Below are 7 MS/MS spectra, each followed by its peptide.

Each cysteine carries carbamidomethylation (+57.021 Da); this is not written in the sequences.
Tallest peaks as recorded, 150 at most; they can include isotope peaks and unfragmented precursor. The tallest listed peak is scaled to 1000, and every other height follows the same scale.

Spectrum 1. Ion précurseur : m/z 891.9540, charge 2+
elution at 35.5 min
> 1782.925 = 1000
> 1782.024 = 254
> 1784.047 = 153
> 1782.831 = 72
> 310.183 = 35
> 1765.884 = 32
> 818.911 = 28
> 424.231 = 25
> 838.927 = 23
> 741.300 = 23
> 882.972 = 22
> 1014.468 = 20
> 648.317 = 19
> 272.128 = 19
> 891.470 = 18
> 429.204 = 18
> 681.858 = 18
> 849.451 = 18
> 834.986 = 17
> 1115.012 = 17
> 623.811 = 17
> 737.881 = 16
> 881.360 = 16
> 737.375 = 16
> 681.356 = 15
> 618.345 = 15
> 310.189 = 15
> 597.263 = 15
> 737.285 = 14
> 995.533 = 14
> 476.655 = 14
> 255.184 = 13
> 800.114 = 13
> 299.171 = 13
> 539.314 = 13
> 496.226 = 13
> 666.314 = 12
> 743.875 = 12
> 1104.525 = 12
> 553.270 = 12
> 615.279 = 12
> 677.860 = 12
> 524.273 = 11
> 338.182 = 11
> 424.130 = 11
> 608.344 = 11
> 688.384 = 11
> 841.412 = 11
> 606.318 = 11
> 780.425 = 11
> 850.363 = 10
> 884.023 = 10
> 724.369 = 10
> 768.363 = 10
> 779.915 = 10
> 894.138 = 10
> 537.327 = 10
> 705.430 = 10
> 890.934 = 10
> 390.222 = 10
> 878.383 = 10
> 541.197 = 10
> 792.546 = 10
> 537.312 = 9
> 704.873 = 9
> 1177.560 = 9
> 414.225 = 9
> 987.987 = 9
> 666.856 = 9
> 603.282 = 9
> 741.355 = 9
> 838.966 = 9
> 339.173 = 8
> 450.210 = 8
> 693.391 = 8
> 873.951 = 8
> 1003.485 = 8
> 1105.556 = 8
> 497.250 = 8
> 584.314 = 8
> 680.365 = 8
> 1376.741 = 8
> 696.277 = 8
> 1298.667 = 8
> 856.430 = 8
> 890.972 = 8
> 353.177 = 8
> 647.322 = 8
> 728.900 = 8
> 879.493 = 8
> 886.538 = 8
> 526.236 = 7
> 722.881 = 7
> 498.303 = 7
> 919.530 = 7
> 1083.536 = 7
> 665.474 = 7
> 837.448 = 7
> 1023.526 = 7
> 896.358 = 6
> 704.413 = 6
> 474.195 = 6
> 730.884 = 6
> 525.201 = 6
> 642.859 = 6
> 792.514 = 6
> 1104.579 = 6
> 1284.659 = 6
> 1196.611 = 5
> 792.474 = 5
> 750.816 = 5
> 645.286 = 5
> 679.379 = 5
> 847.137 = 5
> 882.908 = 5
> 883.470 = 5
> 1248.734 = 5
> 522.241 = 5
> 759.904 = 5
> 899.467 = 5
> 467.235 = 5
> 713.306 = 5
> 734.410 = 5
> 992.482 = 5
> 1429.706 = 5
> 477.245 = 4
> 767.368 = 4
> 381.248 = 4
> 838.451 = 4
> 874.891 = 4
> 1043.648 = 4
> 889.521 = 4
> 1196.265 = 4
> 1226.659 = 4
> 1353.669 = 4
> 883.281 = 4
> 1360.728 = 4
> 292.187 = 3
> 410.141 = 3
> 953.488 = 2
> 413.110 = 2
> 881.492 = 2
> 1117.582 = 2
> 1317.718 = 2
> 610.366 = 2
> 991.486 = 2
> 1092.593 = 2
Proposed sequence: SHLENCHLLAAINYK (fairly high)
Peak annotations: 310.183 -> y2, 537.312 -> y4, 608.344 -> y5, 679.379 -> y6, 792.474 -> y7, 779.915 -> y13^2+, 338.182 -> b3, 467.235 -> b4, 741.300 -> b6, 496.226 -> b8^2+, 1104.525 -> b9, 623.811 -> b11^2+, 737.375 -> b13^2+, 818.911 -> b14^2+, 615.279 -> b11-NH3^2+, 310.189 -> a3, 713.306 -> a6, 737.881 -> b13^2+ M+1

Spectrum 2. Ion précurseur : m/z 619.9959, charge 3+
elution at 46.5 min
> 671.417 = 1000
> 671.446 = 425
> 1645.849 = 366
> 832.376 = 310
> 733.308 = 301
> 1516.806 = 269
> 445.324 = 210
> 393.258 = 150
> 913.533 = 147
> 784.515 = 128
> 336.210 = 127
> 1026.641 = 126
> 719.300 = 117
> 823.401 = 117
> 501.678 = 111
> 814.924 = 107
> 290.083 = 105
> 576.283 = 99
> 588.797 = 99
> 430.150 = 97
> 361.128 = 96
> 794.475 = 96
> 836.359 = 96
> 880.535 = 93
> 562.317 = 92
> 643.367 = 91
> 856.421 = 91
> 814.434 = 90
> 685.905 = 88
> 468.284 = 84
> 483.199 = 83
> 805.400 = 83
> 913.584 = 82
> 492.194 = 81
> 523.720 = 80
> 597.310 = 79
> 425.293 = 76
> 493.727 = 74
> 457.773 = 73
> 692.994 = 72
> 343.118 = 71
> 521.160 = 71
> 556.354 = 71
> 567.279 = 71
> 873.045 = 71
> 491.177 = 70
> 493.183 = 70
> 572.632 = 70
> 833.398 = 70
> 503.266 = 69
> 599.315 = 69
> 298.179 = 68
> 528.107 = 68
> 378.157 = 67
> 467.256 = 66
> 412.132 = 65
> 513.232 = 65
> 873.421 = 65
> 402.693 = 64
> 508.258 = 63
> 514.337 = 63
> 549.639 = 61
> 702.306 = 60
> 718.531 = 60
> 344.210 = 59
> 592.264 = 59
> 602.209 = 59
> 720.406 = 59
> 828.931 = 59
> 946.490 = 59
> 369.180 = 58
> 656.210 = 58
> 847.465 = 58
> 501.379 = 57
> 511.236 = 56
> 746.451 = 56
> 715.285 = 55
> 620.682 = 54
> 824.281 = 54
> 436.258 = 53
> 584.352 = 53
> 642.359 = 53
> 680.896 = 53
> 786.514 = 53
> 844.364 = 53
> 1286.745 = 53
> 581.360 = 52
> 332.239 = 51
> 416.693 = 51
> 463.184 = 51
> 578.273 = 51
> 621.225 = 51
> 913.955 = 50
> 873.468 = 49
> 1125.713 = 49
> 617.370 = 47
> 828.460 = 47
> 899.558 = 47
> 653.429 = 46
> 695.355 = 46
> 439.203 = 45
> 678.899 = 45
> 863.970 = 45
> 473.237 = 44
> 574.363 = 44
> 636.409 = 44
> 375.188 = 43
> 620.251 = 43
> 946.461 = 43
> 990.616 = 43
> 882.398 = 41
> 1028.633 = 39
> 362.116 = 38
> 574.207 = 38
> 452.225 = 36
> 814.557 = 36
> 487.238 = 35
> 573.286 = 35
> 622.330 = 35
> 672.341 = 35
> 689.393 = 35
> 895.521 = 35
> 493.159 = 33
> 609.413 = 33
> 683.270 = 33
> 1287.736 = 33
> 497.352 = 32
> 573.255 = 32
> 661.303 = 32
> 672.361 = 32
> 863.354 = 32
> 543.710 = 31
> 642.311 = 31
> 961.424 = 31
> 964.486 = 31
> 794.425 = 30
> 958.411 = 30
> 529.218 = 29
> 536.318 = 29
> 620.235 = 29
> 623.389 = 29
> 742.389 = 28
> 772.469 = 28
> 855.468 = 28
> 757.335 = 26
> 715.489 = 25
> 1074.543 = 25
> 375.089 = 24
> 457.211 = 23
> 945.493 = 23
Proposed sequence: IVECACVIELPELKGK (fairly high)
Peak annotations: 332.239 -> y3, 445.324 -> y4, 574.363 -> y5, 671.417 -> y6, 336.210 -> y6^2+, 784.515 -> y7, 913.533 -> y8, 1026.641 -> y9, 1125.713 -> y10, 643.367 -> y11^2+, 678.899 -> y12^2+, 1516.806 -> y13, 1645.849 -> y14, 573.286 -> b5, 733.308 -> b6, 832.376 -> b7, 556.354 -> y5-H2O, 895.521 -> y8-H2O, 814.434 -> y14-H2O^2+, 814.924 -> y14-NH3^2+, 863.970 -> y15-H2O^2+, 715.285 -> b6-H2O, 468.284 -> internal-PELK, 491.177 -> internal-CACV

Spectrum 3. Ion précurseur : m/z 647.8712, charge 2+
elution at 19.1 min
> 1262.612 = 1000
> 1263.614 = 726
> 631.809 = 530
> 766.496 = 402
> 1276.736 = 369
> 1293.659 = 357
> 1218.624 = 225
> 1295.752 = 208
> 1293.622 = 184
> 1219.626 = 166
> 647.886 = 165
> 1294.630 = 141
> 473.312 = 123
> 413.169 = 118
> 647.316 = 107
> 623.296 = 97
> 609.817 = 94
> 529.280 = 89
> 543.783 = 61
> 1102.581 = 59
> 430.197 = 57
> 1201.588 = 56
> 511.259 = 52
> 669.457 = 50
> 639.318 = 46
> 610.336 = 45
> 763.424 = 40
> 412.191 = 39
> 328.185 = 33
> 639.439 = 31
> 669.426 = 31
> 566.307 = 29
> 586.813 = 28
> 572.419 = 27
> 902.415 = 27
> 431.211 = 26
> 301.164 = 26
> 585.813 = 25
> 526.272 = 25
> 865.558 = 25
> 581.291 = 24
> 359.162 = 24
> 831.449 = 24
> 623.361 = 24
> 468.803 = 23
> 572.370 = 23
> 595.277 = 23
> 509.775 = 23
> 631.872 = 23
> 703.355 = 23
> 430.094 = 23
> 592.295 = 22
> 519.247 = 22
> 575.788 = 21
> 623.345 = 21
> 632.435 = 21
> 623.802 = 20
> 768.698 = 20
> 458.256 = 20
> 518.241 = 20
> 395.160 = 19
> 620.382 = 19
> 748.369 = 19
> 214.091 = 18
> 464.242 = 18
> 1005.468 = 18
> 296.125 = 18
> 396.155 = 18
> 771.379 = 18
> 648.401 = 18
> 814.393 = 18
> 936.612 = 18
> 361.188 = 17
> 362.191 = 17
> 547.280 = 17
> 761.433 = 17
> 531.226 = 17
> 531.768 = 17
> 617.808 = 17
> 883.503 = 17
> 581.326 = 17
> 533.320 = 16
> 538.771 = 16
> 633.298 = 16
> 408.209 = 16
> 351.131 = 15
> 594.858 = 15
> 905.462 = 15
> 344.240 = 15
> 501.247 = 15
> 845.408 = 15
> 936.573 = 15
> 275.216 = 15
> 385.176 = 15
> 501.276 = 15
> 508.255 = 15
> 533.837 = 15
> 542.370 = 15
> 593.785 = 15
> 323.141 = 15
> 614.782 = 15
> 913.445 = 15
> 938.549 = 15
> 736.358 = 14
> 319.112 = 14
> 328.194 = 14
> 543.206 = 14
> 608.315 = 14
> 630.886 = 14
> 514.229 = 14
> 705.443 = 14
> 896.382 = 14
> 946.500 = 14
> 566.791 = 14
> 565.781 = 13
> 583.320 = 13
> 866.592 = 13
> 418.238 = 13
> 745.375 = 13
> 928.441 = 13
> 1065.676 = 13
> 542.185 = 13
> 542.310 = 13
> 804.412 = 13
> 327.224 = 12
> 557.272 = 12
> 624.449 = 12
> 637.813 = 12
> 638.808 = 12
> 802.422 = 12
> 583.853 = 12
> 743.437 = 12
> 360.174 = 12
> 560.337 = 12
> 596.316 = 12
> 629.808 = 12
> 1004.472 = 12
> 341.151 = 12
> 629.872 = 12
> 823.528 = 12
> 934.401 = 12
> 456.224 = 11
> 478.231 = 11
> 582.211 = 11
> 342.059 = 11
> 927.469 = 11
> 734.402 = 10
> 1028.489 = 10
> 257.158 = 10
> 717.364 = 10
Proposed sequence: QTEAVPPVPTKK (high)
Peak annotations: 473.312 -> y4, 572.370 -> y5, 669.426 -> y6, 766.496 -> y7, 865.558 -> y8, 936.573 -> y9, 468.803 -> y9^2+, 533.320 -> y10^2+, 583.853 -> y11^2+, 359.162 -> b3, 430.197 -> b4, 341.151 -> b3-H2O, 412.191 -> b4-H2O, 413.169 -> b4-NH3, 511.259 -> b5-H2O, 608.315 -> b6-H2O, 566.307 -> b11-NH3^2+

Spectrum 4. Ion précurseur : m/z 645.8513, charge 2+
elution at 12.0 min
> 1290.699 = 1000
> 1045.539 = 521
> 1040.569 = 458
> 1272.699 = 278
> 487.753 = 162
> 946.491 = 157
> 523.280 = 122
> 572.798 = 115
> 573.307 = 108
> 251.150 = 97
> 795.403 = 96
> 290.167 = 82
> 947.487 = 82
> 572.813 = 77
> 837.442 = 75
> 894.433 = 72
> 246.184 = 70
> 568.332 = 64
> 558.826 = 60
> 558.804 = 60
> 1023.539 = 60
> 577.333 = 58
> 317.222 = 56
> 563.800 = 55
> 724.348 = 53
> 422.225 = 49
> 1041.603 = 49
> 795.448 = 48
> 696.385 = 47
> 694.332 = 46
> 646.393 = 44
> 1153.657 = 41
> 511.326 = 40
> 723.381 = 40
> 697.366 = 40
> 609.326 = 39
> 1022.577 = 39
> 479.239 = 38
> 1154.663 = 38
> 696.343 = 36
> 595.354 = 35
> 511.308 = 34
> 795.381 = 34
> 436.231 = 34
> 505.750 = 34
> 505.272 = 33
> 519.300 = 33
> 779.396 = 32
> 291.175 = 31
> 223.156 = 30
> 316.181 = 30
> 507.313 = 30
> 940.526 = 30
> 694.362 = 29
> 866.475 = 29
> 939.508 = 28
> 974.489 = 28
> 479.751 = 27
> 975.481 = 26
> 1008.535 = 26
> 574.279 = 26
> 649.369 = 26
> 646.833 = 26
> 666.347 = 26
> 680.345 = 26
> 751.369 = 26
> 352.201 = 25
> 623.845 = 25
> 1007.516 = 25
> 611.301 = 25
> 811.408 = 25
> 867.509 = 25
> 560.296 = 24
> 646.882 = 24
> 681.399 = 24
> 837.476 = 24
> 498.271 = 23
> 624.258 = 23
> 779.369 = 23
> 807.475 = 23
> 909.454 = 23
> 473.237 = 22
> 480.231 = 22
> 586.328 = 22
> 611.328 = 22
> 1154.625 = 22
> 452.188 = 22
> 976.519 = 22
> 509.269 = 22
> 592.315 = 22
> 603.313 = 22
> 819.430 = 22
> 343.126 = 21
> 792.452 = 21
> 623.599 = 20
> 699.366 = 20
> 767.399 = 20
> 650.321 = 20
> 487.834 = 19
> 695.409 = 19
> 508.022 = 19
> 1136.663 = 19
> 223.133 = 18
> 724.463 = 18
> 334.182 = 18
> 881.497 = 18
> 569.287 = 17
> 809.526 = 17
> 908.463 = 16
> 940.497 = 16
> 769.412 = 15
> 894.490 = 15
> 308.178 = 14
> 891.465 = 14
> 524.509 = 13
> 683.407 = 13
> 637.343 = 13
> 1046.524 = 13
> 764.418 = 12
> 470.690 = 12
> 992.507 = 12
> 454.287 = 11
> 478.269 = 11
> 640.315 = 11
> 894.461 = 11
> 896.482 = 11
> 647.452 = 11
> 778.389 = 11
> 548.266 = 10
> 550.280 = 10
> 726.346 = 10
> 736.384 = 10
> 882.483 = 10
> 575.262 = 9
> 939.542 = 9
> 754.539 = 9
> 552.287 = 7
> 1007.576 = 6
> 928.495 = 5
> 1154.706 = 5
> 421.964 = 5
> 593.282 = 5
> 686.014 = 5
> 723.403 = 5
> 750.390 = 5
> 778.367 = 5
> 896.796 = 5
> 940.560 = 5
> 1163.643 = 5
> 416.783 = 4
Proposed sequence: HITGSNIGGHAVK (high)
Peak annotations: 246.184 -> y2, 317.222 -> y3, 454.287 -> y4, 511.308 -> y5, 568.332 -> y6, 681.399 -> y7, 795.448 -> y8, 882.483 -> y9, 939.508 -> y10, 1040.569 -> y11, 1153.657 -> y12, 577.333 -> y12^2+, 251.150 -> b2, 352.201 -> b3, 723.381 -> b7, 837.442 -> b9, 974.489 -> b10, 487.753 -> b10^2+, 1045.539 -> b11, 572.798 -> b12^2+, 1023.539 -> y11-NH3, 334.182 -> b3-H2O, 593.282 -> b6-NH3, 819.430 -> b9-H2O, 479.239 -> b10-NH3^2+, 563.800 -> b12-H2O^2+, 223.156 -> a2, 946.491 -> a10, 637.343 -> parent-NH3^2+, 1290.699 -> parent, 947.487 -> a10 M+1, 1154.663 -> y12 M+1

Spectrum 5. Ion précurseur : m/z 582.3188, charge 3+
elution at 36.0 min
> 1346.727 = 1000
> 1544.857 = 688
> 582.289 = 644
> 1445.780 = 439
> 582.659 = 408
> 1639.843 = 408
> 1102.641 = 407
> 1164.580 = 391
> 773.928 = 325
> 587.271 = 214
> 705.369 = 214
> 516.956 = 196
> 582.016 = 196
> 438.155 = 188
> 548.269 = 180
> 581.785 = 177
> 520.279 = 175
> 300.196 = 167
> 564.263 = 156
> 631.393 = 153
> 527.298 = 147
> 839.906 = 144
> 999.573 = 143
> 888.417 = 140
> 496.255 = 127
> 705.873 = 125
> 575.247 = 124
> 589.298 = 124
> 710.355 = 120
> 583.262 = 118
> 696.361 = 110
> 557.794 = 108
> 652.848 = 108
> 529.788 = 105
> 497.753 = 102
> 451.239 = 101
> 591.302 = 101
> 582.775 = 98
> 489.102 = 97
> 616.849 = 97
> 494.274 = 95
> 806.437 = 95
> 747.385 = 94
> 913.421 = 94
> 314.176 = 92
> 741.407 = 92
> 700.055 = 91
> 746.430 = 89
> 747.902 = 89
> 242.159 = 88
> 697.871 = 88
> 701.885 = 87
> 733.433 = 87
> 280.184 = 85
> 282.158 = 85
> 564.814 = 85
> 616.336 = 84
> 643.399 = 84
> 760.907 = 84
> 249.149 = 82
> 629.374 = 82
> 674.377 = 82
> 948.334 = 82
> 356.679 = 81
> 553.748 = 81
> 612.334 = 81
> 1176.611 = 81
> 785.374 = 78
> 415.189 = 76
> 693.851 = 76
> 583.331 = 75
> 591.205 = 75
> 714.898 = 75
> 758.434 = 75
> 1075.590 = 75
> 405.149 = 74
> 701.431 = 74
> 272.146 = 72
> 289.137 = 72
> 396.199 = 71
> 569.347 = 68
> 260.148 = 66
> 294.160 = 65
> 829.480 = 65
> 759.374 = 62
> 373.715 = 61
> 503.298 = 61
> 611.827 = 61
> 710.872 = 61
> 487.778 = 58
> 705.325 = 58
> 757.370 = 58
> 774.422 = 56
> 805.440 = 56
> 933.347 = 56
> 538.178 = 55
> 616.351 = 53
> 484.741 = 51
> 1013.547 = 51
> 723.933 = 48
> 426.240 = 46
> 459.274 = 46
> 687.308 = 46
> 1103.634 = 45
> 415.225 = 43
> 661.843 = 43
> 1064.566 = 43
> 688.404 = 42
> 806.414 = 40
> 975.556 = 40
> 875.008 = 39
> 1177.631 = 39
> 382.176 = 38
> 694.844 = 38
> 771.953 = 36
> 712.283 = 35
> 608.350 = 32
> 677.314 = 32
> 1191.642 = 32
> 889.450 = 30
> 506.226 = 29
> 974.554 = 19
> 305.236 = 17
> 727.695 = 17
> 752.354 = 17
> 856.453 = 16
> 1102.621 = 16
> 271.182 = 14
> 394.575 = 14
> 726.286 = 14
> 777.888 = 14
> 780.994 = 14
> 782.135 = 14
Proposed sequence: SIVVDEKDLDALKGSR (fairly high)
Peak annotations: 631.393 -> y6, 746.430 -> y7, 373.715 -> y7^2+, 974.554 -> y9, 487.778 -> y9^2+, 1102.641 -> y10, 616.336 -> y11^2+, 1346.727 -> y12, 1445.780 -> y13, 1544.857 -> y14, 829.480 -> y15^2+, 300.196 -> b3, 557.794 -> b10^2+, 314.176 -> internal-VVD, 415.189 -> internal-DLDA

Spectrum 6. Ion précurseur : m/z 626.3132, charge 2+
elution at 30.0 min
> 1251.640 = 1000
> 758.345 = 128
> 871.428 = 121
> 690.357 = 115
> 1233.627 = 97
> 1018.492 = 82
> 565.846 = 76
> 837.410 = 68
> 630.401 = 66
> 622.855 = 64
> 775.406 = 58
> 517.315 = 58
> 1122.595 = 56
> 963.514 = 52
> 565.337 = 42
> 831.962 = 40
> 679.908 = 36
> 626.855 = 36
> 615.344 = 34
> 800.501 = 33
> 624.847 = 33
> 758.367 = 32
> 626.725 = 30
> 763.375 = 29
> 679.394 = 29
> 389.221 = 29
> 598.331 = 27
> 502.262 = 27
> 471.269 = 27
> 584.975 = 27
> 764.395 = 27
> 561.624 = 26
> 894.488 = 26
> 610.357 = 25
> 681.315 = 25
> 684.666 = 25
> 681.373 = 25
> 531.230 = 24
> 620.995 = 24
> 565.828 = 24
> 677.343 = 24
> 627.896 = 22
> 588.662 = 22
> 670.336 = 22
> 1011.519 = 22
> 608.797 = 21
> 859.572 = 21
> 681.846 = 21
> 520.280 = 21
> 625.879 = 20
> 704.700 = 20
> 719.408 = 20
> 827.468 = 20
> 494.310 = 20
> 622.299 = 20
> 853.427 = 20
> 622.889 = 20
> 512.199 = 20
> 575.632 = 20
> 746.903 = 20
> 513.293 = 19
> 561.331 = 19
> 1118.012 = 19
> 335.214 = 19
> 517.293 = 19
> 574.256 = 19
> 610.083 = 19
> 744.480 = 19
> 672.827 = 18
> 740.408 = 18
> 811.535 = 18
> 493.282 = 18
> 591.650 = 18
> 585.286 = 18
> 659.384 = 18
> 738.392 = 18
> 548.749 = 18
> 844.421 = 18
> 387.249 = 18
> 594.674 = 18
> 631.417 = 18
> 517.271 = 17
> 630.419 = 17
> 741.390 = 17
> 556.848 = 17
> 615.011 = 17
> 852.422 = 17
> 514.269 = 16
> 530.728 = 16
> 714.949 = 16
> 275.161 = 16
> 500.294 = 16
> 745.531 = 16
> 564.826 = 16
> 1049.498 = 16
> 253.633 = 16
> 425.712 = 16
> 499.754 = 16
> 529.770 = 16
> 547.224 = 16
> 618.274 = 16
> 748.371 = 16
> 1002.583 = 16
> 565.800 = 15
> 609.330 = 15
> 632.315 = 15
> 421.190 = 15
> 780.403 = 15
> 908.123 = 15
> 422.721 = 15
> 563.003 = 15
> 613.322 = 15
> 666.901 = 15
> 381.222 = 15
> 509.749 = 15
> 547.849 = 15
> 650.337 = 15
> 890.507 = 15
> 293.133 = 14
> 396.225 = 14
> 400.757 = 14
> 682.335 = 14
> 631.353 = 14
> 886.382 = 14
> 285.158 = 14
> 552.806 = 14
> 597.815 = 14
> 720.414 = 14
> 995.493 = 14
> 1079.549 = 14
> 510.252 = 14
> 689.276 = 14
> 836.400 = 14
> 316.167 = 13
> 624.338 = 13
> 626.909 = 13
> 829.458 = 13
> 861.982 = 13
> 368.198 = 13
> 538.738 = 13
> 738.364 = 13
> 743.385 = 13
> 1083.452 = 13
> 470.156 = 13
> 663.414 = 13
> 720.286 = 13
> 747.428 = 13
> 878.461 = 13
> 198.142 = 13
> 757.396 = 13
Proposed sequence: EREVEDLFSK (fairly high)
Peak annotations: 381.222 -> y3, 494.310 -> y4, 609.330 -> y5, 1122.595 -> y9, 514.269 -> b4, 758.345 -> b6, 871.428 -> b7, 1018.492 -> b8, 509.749 -> b8^2+, 853.427 -> b7-H2O, 1251.640 -> parent, 510.252 -> b8^2+ M+1

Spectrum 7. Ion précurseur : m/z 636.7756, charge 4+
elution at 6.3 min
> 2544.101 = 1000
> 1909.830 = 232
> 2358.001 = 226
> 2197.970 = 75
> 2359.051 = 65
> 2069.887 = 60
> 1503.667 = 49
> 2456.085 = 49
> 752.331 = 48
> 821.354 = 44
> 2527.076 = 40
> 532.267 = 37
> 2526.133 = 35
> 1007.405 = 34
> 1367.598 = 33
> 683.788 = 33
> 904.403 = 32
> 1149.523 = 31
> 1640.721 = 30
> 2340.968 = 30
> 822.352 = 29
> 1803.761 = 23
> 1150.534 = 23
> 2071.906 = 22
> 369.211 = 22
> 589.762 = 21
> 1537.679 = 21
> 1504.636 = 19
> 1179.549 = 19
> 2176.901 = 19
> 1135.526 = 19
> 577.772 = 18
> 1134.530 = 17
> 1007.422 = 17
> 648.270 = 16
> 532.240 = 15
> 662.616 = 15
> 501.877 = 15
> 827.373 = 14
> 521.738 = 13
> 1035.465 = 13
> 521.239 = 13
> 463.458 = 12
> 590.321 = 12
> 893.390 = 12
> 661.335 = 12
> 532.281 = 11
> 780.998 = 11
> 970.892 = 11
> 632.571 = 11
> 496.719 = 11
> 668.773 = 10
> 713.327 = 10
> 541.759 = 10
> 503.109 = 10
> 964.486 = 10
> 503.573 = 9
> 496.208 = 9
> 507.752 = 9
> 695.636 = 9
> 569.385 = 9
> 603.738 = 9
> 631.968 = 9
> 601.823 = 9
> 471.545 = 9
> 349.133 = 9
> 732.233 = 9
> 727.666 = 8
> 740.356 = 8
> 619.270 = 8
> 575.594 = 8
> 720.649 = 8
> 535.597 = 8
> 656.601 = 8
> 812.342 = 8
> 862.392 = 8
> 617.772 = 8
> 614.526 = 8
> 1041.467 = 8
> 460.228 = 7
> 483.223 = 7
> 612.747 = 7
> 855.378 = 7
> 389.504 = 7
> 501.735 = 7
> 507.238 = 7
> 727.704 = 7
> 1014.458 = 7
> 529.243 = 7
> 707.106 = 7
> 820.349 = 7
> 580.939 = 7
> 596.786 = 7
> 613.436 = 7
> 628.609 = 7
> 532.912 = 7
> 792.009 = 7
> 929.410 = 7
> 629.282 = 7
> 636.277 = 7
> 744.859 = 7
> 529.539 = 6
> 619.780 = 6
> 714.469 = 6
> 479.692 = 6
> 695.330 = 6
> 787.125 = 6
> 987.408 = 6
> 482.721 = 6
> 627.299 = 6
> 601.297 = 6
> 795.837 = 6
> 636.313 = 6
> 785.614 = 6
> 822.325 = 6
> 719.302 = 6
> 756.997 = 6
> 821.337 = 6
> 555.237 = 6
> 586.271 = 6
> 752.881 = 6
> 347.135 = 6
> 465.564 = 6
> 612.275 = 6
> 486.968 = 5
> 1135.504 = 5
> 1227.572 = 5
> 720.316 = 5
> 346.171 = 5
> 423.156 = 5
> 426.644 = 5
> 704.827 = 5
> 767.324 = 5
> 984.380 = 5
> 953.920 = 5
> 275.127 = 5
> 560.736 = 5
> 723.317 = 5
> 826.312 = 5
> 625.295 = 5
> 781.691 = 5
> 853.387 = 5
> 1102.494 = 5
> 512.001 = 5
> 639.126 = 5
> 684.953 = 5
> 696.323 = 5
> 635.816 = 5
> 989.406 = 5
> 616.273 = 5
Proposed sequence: SVCKEHYHHACKGECEYHGR (high)
Peak annotations: 532.267 -> y4, 821.337 -> y6, 1007.405 -> y8, 1135.504 -> y9, 648.270 -> y10^2+, 683.788 -> y11^2+, 752.331 -> y12^2+, 501.877 -> y12^3+, 1640.721 -> y13, 1803.761 -> y14, 970.892 -> y15^2+, 2069.887 -> y16, 2197.970 -> y17, 2358.001 -> y18, 347.135 -> b3, 904.403 -> b7, 1041.467 -> b8, 521.239 -> b8^2+, 589.762 -> b9^2+, 625.295 -> b10^2+, 1537.679 -> b12, 532.240 -> b13^3+, 862.392 -> b14^2+, 628.609 -> b15^3+, 989.406 -> y8-H2O, 812.342 -> y13-NH3^2+, 893.390 -> y14-H2O^2+, 2340.968 -> y18-NH3, 586.271 -> b5-H2O, 723.317 -> b6-H2O, 616.273 -> b10-H2O^2+, 853.387 -> b14-H2O^2+, 555.237 -> internal-CKEH, 521.738 -> b8^2+ M+1

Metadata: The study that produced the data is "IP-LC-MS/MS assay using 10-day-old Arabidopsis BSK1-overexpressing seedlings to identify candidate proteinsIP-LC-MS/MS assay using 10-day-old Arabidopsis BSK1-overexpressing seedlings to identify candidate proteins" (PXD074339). The biological source of the sample is Arabidopsis thaliana. Recorded for this sample: material: seedlings; time: 10 days; extract: anti-GFP immunoprecipitation. Proteolytic enzyme: trypsin. Precursors were fragmented using CID; instrument: timsTOF Pro.